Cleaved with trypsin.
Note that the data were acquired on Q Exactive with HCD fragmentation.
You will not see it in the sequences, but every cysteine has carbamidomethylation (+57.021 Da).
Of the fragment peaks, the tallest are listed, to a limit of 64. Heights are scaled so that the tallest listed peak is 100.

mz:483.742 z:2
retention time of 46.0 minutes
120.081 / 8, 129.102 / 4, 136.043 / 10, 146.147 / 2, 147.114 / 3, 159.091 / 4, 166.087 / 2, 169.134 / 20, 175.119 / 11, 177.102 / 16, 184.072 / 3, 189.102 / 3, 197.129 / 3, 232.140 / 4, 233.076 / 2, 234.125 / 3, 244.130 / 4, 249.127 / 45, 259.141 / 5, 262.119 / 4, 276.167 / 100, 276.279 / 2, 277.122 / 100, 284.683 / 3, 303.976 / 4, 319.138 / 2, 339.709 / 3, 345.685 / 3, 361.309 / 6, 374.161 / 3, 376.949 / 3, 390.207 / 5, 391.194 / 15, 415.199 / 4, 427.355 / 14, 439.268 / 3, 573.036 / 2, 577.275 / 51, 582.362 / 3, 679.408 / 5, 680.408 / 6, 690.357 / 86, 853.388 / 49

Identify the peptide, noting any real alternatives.
LM(+31.99)IWDTR
Certainty: 90%

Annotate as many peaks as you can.
159.091 [Imm-W] | 175.119 [y1] | 249.127 [a2] | 259.141 [y2-17] | 276.167 [y2] | 277.122 [b2] | 345.685 [y5^2+] | 390.207 [b3] | 391.194 [y3] | 415.199 [IWD internal] | 577.275 [y4] | 690.357 [y5] | 853.388 [y6]

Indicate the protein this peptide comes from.
Histone-binding protein RBBP4 (RBBP4, Q09028), residues 252 to 258; number of other genes with the same peptide: 1.

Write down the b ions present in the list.
b2 and b3.